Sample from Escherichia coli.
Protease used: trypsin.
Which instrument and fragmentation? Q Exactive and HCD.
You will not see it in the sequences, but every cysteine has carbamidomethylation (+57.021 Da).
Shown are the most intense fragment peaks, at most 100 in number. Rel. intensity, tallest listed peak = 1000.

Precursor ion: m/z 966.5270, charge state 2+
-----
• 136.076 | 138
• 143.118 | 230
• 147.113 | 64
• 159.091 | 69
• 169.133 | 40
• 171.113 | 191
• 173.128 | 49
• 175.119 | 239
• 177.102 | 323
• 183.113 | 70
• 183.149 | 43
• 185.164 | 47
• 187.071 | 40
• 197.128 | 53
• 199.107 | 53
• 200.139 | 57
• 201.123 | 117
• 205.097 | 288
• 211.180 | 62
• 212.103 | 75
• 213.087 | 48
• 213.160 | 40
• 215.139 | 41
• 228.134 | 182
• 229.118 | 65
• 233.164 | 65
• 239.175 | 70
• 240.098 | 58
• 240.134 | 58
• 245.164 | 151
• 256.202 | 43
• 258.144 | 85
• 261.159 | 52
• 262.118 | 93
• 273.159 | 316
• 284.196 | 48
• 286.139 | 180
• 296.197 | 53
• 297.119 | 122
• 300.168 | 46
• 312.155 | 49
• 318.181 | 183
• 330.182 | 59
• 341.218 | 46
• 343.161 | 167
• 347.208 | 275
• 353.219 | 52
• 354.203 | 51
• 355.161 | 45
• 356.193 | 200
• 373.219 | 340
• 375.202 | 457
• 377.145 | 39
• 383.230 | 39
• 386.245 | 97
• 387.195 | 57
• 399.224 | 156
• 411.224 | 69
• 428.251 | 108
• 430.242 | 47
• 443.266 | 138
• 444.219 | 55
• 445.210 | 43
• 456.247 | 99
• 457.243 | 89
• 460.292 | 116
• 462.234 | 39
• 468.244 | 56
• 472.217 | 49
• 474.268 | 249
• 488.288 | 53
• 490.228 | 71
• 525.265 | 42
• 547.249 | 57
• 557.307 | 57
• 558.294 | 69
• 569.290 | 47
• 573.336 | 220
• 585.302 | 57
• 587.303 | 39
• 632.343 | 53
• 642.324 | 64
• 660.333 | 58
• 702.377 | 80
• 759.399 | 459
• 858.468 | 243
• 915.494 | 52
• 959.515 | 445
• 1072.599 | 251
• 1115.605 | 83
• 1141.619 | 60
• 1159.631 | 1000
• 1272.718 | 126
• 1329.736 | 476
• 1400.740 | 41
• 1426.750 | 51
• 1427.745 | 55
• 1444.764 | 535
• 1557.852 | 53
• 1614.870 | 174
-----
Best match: GFIGIDGISLTVGEVTPTR
Confidence: 99%
Other candidates: none
Mods: none | Calculated monoisotopic mass: 1931.0364 Da | Precursor mass error: +1.6 ppm | Share of listed intensity explained: 72% | Protein match: Riboflavin synthase (ribC, P0AFU8) | Location: 138-156 | Order not fixed by the main ion series: G1-F2, P17-T18
Identified fragments:
ion	m/z
y1	175.119
y3	373.219
y4	474.268
y5	573.336
y6	702.377
y7	759.399
y8	858.468
y9	959.515
y10	1072.599
y11	1159.631
y12	1272.718
y13	1329.736
y14	1444.764
y15	1557.852
y16	1614.870
b2	205.097
b3	318.181
b4	375.202
b5	488.288
b7	660.333
y3-NH3	356.193
y4-NH3	457.243
y11-H2O	1141.619
y14-H2O	1426.750
y14-NH3	1427.745
b3-H2O	300.168
b6-H2O	585.302
b7-H2O	642.324
a2	177.102
a4	347.208
a5	460.292
a7	632.343
internal IG-CO	143.118
internal IG	171.113
internal IS-CO	173.128
internal IS-H2O	183.113
internal GE	187.071
internal LT-H2O	197.128
internal TP	199.107
internal IS	201.123
internal LT	215.139
internal ID	229.118
internal FI-CO	233.164
internal GIS-H2O	240.134
internal GIS	258.144
internal FI	261.159
internal IGI	284.196
internal GID	286.139
internal GIDG	343.161
internal IGID	399.224